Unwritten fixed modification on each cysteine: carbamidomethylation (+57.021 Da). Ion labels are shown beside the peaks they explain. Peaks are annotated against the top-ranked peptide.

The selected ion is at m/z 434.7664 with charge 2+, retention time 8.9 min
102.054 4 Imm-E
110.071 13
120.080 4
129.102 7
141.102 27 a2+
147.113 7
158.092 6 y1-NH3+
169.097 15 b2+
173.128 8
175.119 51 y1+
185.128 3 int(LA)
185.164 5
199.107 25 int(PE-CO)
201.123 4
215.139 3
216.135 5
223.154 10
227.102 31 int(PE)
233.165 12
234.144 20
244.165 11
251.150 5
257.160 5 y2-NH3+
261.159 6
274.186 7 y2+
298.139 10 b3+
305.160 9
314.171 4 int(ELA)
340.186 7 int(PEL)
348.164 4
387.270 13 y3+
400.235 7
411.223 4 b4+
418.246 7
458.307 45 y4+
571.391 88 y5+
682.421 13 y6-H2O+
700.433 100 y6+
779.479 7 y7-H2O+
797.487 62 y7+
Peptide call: APELALVR
Assignment confidence: 99%
Mods: none; Monoisotopic mass: 867.5178 Da; Explained intensity: 78%; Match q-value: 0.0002; Precursor neutral mass: 867.518 Da; Stretches of unproven order: none

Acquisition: The protein sample was treated with trypsin for digestion. Mass spectrometer used: Orbitrap Fusion Lumos.